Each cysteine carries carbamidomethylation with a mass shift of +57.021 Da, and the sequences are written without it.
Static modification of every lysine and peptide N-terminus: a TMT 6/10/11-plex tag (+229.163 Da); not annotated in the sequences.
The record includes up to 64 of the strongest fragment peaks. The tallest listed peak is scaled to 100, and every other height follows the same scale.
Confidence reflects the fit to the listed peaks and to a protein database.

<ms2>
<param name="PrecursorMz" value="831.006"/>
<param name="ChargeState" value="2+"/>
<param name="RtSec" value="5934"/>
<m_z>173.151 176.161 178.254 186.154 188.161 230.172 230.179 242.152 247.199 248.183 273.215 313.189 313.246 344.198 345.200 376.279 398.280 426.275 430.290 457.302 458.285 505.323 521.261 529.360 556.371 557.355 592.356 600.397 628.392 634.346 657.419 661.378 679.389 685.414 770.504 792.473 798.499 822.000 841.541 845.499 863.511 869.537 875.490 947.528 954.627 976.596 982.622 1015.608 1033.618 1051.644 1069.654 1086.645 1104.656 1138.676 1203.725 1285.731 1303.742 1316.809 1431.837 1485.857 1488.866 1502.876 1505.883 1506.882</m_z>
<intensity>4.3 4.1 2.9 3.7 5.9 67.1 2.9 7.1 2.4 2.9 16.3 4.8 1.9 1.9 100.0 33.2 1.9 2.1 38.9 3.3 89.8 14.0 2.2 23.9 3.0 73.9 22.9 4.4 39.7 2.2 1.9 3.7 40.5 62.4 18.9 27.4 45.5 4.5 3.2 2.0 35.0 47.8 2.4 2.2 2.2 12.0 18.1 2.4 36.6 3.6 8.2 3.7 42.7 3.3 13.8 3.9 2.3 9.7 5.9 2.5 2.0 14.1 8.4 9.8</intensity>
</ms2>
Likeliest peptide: DLVAGLALSSEK
Assignment confidence: very strong, 99%
Chemical formula: C68[13C]8H131N15[15N]2O23 | Calculated monoisotopic mass: 1659.9813 Da | Cleavages seen: 11 of 11 | From protein: Methyl-accepting chemotaxis sensory transducer (Dhaf_0283, B8G0T2) | Species: Desulfitobacterium hafniense | Measured neutral mass: 1659.997 Da
Assigned peaks:
mz,ion
230.172,intact tag
242.152,int. AGL
313.189,int. AGLA
345.200,b1
376.279,y1
430.290,a2
458.285,b2
505.323,y2
529.360,a3
557.355,b3
592.356,y3
600.397,a4
628.392,b4
657.419,a5
661.378,y4-H2O
679.389,y4
685.414,b5
770.504,a6
792.473,y5
798.499,b6
822.000,precursor-H2O(2+)
841.541,a7
845.499,y6-H2O
863.511,y6
869.537,b7
954.627,a8
976.596,y7
982.622,b8
1015.608,y8-H2O
1033.618,y8
1051.644,b9-H2O
1069.654,b9
1086.645,y9-H2O
1104.656,y9
1138.676,b10-H2O
1203.725,y10
1285.731,b11
1316.809,y11

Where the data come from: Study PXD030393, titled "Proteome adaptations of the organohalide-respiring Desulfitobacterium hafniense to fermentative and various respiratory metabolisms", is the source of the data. The sample material stems from Desulfitobacterium hafniense DCB-2. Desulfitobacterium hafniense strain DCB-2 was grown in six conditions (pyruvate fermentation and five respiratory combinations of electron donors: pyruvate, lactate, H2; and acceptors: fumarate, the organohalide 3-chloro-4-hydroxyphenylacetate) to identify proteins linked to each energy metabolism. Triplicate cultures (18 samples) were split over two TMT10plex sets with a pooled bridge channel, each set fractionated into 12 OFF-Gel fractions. The sample: strain: DCB-2; material: cells; extract: OFF-Gel peptide fraction; fraction: 01. Enzymatic digestion was performed using trypsin. MS instrument: Orbitrap Fusion Lumos | fragmentation: HCD.